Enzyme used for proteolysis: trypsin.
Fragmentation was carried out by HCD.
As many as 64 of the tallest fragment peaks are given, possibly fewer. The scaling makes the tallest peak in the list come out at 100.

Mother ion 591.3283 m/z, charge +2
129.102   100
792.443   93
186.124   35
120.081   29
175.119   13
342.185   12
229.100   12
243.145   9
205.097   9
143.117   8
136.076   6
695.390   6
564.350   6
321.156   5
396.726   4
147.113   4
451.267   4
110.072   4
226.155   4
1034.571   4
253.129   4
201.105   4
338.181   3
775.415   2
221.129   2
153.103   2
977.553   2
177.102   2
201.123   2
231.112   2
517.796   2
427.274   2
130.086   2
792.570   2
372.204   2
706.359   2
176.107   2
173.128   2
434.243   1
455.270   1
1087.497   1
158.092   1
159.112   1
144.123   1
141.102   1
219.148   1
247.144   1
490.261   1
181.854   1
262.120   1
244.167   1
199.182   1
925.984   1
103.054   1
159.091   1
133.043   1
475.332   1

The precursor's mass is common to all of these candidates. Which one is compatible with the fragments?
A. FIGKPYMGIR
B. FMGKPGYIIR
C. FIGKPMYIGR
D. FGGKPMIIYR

FGGKPMIIYR, option D.

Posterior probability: 0.99
Identified fragments: 175.119 (y(1) +R); 338.181 (y(2) +Y); 451.267 (y(3) +I); 564.350 (y(4) +I); 695.390 (y(5) +M); 792.443 (y(6) +P); 396.726 (y(6)^2+); 977.553 (y(8) +GK); 517.796 (y(9)^2+ +G); 205.097 (b(2) +FG); 262.120 (b(3) +G); 158.092 (y(1)-NH3); 321.156 (y(2)-NH3); 434.243 (y(3)-NH3); 775.415 (y(6)-NH3); 372.204 (b(4)-H2O); 177.102 (a(2)); 186.124 (int. GK); 201.105 (int. PM-CO); 226.155 (int. KP); 229.100 (int. PM); 243.145 (int. GGK); 342.185 (int. PMI); 455.270 (int. PMII); 120.081 (imm F); 136.076 (imm Y)